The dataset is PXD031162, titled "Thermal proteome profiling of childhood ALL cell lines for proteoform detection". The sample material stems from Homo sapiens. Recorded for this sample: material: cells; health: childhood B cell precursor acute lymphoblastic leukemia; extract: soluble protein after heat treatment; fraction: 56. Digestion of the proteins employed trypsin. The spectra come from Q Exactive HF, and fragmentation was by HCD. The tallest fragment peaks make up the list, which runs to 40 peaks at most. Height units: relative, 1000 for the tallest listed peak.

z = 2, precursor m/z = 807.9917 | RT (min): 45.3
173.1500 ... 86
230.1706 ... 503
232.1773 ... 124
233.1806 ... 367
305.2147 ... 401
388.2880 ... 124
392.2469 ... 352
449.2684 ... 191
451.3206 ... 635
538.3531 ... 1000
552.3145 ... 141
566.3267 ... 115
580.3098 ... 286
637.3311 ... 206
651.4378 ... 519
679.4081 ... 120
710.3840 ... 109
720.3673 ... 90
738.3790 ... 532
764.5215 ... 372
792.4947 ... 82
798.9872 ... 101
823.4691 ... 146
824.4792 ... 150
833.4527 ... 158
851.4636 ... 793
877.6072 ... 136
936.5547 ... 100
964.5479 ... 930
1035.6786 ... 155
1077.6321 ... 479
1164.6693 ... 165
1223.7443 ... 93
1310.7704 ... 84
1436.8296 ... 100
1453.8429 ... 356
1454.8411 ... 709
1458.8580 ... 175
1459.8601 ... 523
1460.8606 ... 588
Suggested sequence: [+304.2071]-SGMGTLLISK[+304.2071]
Probability correct: 50%
Other possibilities: [+304.2071]-SGMGTLLLSK[+304.2071] [50%]
These differ only by I and L, which have the same mass.
Peak annotations for the leading candidate: 538.3531 y(2), 964.5479 b(7), 851.4636 b(6), 451.3206 y(1), 738.3790 b(5), 651.4378 y(3), 1077.6321 b(8), 305.2147 cleaved tag, 764.5215 y(4), 392.2469 b(1), 580.3098 b(3), 637.3311 b(4), 449.2684 b(2), 1164.6693 b(9), 833.4527 b(6)-H2O, 1035.6786 y(7), 824.4792 a(6) isotope, 823.4691 a(6), 552.3145 a(3), 877.6072 y(5), 710.3840 a(5), 798.9872 p-H2O++, 936.5547 a(7), 1223.7443 y(9), 720.3673 b(5)-H2O